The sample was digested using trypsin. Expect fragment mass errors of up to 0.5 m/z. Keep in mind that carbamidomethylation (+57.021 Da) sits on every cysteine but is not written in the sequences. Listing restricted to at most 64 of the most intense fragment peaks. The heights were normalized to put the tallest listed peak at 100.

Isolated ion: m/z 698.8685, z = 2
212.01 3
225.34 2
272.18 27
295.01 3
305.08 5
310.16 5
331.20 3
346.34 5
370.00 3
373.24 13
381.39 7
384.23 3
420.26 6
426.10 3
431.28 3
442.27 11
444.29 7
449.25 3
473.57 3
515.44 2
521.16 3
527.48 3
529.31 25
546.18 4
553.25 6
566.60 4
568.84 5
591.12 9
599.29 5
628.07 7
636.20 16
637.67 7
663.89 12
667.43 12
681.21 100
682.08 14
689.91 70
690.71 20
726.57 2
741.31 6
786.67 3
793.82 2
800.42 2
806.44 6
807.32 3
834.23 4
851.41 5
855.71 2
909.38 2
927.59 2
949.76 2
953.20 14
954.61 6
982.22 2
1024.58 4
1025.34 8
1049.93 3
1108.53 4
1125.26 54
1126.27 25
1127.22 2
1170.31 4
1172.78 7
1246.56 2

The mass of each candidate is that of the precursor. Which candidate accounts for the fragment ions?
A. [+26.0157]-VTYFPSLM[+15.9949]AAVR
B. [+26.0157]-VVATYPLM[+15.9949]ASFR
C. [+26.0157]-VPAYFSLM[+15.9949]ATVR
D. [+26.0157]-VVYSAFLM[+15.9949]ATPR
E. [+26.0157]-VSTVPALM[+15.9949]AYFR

D - [+26.0157]-VVYSAFLM[+15.9949]ATPR. Compare the matched b and y ions: 3 for A, 3 for B, 2 for C, 14 for D and 2 for E.

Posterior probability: 90%
Identified fragments: {"689.91": "precursor-H2O(2+)", "1125.26": "b10", "272.18": "y2", "529.31": "b5-NH3", "1126.27": "b10 iso1", "636.20": "y11(2+)", "953.20": "b8", "373.24": "y3", "591.12": "y5", "444.29": "y4", "806.44": "b7", "851.41": "y7", "1024.58": "b9", "546.18": "b5", "807.32": "b7 iso1", "225.34": "b2"}